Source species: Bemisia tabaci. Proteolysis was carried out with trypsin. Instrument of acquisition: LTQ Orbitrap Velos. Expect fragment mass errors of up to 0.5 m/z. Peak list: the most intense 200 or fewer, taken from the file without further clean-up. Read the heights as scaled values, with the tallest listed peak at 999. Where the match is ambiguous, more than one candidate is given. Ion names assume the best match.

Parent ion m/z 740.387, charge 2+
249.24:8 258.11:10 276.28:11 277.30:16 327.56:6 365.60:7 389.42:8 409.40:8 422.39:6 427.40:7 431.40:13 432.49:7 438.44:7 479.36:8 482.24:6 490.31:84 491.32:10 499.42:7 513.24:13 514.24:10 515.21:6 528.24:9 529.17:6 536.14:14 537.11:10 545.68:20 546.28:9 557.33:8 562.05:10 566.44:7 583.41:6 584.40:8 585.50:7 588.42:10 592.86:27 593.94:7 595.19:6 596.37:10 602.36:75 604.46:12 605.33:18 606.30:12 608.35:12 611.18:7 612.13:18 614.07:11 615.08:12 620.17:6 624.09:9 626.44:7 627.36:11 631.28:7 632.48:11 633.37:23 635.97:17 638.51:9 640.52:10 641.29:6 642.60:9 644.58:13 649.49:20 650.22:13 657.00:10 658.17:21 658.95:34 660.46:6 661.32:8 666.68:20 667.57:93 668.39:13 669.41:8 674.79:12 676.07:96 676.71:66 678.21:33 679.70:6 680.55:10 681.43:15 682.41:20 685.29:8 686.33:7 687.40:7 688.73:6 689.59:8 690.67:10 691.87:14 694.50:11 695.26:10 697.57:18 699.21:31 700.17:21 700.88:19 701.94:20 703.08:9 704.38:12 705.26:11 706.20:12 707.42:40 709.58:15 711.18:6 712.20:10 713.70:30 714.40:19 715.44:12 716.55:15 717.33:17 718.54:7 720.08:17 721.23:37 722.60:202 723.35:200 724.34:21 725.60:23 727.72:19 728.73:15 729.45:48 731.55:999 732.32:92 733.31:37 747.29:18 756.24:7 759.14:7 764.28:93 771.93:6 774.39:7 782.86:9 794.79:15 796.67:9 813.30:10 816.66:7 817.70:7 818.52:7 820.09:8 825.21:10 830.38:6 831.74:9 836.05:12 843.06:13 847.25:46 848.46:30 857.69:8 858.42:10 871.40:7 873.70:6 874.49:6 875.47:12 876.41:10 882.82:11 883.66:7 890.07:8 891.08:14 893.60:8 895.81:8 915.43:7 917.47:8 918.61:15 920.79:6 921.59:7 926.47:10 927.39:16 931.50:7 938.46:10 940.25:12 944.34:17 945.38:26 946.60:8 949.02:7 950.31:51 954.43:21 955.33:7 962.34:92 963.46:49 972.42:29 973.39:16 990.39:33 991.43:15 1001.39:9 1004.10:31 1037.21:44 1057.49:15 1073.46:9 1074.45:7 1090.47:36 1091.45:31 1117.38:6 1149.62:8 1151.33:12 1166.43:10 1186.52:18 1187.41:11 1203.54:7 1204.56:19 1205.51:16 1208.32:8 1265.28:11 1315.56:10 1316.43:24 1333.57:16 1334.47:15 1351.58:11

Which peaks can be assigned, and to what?
962.34 y8; 1090.47 y9; 602.36 y10²⁺; 676.07 y11²⁺; 990.39 b8; 1091.45 b9; 945.38 y8-NH3; 972.42 b8-H2O; 490.31 y4 or a4; 731.55 precursor-H2O²⁺; 963.46 y8 13C; 991.43 b8 13C

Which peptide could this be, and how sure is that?
EFIKNDKDTLEK (prob. 99%)

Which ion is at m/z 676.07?
mz=676.07; ion=y11²⁺; description=the last 11 residues (FIKNDKDTLEK), charge 2+